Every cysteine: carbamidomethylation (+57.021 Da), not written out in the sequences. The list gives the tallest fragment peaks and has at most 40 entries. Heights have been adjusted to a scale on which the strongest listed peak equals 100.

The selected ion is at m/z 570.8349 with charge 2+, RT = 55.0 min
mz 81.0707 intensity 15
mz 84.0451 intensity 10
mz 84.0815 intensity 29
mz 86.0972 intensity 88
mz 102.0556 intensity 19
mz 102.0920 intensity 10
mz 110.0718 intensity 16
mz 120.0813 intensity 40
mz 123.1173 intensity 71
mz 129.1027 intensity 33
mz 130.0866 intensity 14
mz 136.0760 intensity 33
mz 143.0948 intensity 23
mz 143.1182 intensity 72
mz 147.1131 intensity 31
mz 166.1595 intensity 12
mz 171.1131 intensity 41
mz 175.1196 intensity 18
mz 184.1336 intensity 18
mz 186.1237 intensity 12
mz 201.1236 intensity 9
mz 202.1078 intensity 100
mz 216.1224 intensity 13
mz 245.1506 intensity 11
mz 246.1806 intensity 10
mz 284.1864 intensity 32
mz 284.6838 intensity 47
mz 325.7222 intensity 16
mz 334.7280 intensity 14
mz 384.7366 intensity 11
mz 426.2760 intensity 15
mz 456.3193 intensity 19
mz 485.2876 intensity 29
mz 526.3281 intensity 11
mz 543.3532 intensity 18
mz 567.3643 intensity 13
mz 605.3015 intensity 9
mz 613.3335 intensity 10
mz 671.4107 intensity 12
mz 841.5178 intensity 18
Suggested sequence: GLEGLQSPIVK (confident)
Modifications: none; Monoisotopic mass: 1139.6550 Da; Precursor mass error: +0.2 ppm; Neutral mass: 1139.655 Da; Order taken from the database: G1-L2, G4-L5, P8-I9
What each peak is: 147.1131 = y1; 246.1806 = y2; 456.3193 = y4; 543.3532 = y5; 671.4107 = y6; 841.5178 = y8; 171.1131 = b2; 129.1027 = y1-H2O; 130.0866 = y1-NH3; 526.3281 = y5-NH3; 143.1182 = a2; 84.0451 = imm(E-H2O); 84.0815 = imm(K-NH3); 86.0972 = imm(L/I); 102.0556 = imm(E)

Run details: Protease for the digest: trypsin. Instrument and fragmentation method: Q Exactive HF-X, HCD.